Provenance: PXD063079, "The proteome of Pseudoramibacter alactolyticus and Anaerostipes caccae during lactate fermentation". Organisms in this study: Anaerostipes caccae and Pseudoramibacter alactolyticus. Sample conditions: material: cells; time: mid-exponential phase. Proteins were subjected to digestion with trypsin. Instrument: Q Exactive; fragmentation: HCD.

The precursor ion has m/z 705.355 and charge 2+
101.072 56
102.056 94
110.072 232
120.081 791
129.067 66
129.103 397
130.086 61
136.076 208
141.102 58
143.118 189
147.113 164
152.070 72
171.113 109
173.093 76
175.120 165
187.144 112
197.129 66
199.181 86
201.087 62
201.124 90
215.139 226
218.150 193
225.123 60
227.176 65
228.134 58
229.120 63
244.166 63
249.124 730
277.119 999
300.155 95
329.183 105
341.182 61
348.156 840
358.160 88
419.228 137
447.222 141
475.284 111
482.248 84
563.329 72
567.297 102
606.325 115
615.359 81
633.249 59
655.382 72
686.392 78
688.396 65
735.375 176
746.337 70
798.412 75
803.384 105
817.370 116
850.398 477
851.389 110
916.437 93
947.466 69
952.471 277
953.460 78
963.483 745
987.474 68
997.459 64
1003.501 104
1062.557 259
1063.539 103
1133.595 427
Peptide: FEAVLDEMKEAK - 99%
Mods: none | Theoretical neutral mass: 1408.6908 Da | Intensity explained: 70% | Precursor neutral mass: 1408.695 Da
Fragment assignments:
101.072 56 ?
102.056 94 imm. E
110.072 232 ?
120.081 791 imm. F
129.067 66 ?
129.103 397 y1-H2O+
130.086 61 y1-NH3+
136.076 208 ?
141.102 58 ?
143.118 189 internal AV-CO
147.113 164 y1+
152.070 72 ?
171.113 109 internal AV
173.093 76 internal EA-CO
175.120 165 ?
187.144 112 ?
197.129 66 ?
199.181 86 ?
201.087 62 internal EA
201.124 90 y2-NH3+
215.139 226 ?
218.150 193 y2+
225.123 60 ?
227.176 65 ?
228.134 58 ?
229.120 63 internal LD
244.166 63 ?
249.124 730 a2+
277.119 999 b2+
300.155 95 internal EAV
329.183 105 y3-H2O+
341.182 61 ?
348.156 840 b3+
358.160 88 internal LDE
419.228 137 a4+
447.222 141 b4+
475.284 111 y4+
482.248 84 y8++
563.329 72 ?
567.297 102 y10++
606.325 115 y5+
615.359 81 ?
633.249 59 ?
655.382 72 ?
686.392 78 ?
688.396 65 ?
735.375 176 y6+
746.337 70 ?
798.412 75 ?
803.384 105 ?
817.370 116 ?
850.398 477 y7+
851.389 110 ?
916.437 93 ?
947.466 69 ?
952.471 277 ?
953.460 78 ?
963.483 745 y8+
987.474 68 ?
997.459 64 ?
1003.501 104 ?
1062.557 259 y9+
1063.539 103 ?
1133.595 427 y10+